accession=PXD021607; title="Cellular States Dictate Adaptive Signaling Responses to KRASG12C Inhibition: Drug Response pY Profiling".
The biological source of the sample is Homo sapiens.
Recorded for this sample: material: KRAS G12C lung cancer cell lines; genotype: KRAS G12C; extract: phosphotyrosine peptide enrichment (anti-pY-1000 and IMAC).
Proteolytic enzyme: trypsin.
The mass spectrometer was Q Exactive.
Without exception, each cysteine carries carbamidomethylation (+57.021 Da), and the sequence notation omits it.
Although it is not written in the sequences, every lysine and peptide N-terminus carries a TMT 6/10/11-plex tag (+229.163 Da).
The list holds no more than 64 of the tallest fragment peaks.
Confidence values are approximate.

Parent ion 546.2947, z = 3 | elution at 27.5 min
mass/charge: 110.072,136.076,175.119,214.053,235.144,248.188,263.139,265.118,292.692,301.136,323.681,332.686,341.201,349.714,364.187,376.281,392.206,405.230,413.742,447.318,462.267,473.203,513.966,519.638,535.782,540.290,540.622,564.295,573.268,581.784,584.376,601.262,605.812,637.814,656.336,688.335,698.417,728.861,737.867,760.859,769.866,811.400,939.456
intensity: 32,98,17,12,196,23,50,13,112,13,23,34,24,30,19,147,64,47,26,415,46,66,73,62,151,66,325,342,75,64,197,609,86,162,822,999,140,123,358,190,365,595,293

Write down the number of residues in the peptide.
The peptide is 9 residues long.

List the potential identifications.
#1 Y[+79.9663]QPLQNHAK, 0.99

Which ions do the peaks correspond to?
110.072: imm(H) | 136.076: imm(Y) | 292.692: y_3^2 | 341.201: y_4-17^2 | 349.714: y_4^2 | 376.281: y_1 | 405.230: y_5-17^2 | 413.742: y_5^2 | 447.318: y_2 | 473.203: b_1 | 540.290: parent-18^3 | 540.622: parent-17^3 | 573.268: a_2 | 584.376: y_3 | 601.262: b_2 | 698.417: y_4 | 811.400: b_4 | 939.456: b_5

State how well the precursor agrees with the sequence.
The calculated value is m/z 546.2919, and the resulting error is +5.1 ppm.